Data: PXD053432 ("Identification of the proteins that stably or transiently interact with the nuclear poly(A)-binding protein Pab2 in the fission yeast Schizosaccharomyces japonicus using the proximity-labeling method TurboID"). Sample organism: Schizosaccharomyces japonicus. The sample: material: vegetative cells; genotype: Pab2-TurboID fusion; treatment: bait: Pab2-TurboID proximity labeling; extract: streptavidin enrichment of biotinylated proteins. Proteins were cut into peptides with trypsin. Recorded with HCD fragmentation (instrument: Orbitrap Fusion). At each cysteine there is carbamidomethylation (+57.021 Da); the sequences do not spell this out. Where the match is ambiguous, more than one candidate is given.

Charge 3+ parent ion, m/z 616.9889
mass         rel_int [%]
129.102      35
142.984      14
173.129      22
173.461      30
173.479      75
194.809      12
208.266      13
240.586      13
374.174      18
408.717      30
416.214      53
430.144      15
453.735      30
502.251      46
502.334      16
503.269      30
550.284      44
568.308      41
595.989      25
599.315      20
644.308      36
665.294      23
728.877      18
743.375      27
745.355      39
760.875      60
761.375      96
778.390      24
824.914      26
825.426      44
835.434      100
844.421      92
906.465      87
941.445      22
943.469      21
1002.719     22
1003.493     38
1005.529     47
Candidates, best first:
1. TVKPM(ox)DGVVAGSFKPGDK [0.90]
Mods: oxidation on M5
Intensity explained: 55%
Cleavages seen: 7 of 17
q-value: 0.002
From protein: H/ACA ribonucleoprotein complex subunit (gar1, B6K046)
Residues: 84-101
Protein's organism: Schizosaccharomyces japonicus
Precursor neutral mass: 1847.945 Da
Cleavage: one end was not made by the enzyme
Explained peaks: 835.434 [y8], 761.375 [y7-NH3], 844.421 [b8], 906.465 [y9], 760.875 [y15 2+], 416.214 [y4], 1005.529 [y10], 550.284 [y16 3+], 745.355 [b7], 129.102 [y1-H2O], 453.735 [y9 2+], 503.269 [y10 2+], 824.914 [y16 2+], 173.129 [a2], 728.877 [y15-CH4SO 2+]